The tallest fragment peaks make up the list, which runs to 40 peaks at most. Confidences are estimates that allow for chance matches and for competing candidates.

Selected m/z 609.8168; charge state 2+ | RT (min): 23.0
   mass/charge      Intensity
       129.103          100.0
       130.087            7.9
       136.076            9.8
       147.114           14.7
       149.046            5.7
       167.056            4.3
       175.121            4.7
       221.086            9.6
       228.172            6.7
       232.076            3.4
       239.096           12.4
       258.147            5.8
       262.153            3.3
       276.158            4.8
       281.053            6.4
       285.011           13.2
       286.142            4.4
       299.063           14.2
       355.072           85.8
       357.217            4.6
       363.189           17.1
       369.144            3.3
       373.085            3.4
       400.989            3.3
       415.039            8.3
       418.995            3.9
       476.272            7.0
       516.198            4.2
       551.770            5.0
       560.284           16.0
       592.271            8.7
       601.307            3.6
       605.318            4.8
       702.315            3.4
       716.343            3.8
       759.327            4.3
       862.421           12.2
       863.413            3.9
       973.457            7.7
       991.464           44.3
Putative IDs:
- VKEEQEISEK, firm, 99%
Elemental formula: C51H87N13O21
Bonds covered: 8 of 9
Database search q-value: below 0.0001
Ions assigned: 147.114: y1 | 276.158: y2 | 363.189: y3 | 476.272: y4 | 605.318: y5 | 862.421: y7 | 991.464: y8 | 560.284: y9²⁺ | 228.172: b2 | 357.217: b3 | 129.103: y1-H2O | 130.087: y1-NH3 | 258.147: y2-H2O | 973.457: y8-H2O | 551.770: y9-NH3²⁺ | 601.307: prec-NH3²⁺ | 516.198: int EEQE

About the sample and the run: Organism of origin: Bombyx mori. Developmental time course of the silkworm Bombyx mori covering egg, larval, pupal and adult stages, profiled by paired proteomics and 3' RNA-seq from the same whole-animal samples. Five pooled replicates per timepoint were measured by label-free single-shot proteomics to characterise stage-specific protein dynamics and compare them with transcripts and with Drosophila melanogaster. Experimental condition: material: whole animal; time: egg, freshly laid (white); stage: egg. The enzyme used for digestion was trypsin. MS/MS on Orbitrap Exploris 480, fragmentation by HCD.